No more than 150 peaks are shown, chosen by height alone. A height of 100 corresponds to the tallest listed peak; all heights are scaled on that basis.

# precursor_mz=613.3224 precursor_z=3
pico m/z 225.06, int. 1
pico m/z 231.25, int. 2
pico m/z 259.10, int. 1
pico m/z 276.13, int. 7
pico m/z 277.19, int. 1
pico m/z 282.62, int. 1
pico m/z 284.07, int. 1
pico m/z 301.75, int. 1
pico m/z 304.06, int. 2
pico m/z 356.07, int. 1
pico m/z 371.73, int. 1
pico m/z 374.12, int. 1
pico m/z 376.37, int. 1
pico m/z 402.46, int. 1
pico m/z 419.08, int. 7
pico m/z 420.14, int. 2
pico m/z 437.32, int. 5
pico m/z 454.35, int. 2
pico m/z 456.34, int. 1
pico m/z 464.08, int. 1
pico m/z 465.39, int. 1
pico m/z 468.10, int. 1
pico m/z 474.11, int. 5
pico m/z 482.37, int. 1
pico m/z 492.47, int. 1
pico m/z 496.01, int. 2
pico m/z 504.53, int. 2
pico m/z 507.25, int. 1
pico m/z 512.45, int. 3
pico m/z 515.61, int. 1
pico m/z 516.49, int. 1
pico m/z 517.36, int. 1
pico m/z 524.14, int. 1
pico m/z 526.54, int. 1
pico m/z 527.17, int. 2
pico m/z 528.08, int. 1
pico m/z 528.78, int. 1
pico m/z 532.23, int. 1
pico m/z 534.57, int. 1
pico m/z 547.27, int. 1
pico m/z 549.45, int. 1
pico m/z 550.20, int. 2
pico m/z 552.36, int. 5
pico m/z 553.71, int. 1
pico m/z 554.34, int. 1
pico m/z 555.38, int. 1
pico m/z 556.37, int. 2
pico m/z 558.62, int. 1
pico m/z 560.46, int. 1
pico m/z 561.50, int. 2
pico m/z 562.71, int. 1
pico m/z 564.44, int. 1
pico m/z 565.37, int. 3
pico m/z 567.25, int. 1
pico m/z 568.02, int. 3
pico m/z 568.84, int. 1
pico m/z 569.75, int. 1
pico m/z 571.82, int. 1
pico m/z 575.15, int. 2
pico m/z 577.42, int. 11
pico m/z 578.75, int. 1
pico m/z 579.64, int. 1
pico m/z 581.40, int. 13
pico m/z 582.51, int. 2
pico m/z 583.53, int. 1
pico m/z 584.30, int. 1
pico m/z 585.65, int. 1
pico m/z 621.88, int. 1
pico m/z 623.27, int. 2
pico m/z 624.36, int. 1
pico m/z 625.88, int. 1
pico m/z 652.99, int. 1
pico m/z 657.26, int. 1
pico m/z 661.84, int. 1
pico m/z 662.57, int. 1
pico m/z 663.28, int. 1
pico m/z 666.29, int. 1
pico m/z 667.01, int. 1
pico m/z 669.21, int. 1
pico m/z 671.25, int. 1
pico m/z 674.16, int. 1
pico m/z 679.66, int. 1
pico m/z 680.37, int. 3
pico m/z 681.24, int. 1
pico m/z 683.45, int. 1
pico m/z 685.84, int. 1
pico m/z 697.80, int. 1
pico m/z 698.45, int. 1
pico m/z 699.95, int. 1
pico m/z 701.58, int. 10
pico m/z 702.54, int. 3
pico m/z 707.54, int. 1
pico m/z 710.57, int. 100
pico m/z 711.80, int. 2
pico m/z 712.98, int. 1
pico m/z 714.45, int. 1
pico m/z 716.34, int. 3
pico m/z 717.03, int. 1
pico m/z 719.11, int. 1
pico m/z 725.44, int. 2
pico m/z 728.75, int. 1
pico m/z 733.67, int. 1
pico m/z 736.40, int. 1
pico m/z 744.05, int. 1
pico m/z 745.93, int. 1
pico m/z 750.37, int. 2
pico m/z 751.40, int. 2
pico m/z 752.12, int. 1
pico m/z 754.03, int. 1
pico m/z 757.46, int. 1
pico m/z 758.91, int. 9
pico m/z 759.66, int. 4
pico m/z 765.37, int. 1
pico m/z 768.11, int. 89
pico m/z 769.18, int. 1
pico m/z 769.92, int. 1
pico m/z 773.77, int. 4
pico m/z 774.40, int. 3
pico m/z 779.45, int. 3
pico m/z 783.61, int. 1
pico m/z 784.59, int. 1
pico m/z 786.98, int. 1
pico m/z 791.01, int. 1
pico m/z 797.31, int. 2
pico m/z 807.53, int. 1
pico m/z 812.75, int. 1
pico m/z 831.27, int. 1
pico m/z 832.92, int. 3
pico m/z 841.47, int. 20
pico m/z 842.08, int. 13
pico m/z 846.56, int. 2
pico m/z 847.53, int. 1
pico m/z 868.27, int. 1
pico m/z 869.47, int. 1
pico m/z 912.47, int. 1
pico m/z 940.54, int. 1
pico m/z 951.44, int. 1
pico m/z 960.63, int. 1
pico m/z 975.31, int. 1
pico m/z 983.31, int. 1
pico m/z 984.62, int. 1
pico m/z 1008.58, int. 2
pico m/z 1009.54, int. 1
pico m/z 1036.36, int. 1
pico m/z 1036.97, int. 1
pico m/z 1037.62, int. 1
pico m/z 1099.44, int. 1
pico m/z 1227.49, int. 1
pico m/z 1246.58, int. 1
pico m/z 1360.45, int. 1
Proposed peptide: (+57.02)-VFDPEGKGSLKADYVR (confidence 85%)
Modifications: carbamidomethylation on the N-terminus; Explained intensity: 60%; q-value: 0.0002; Source protein: Myosin regulatory light chain 2, ventricular/cardiac muscle isoform (Myl2, P51667); Position in protein: 105-120; Species: Mus musculus
Ion assignments: 437.32 = y3 +YVR, 552.36 = y4 +D, 623.27 = y5 +A, 1008.58 = y9, 710.57 = y13^2, 474.11 = y13^3, 768.11 = y14^2 +D, 512.45 = y14^3, 841.47 = y15^2 +F, 561.50 = y15^3, 304.06 = b2 +(+57.02)-VF, 846.56 = y7-H2O, 496.01 = y9-H2O^2, 758.91 = y14-H2O^2, 276.13 = a2, 701.58 = b13^2 or y13-H2O^2, 624.36 = y5 isotope, 847.53 = y7-H2O isotope, 1009.54 = y9 isotope

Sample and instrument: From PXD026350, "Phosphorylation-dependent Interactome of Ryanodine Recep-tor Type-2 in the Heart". Sample species: Mus musculus. Peptides were produced with trypsin as the protease. Instrument used: LTQ Orbitrap Discovery. Fragmentation used: CID. Low-resolution MS/MS; allow 0.5 m/z on fragment masses.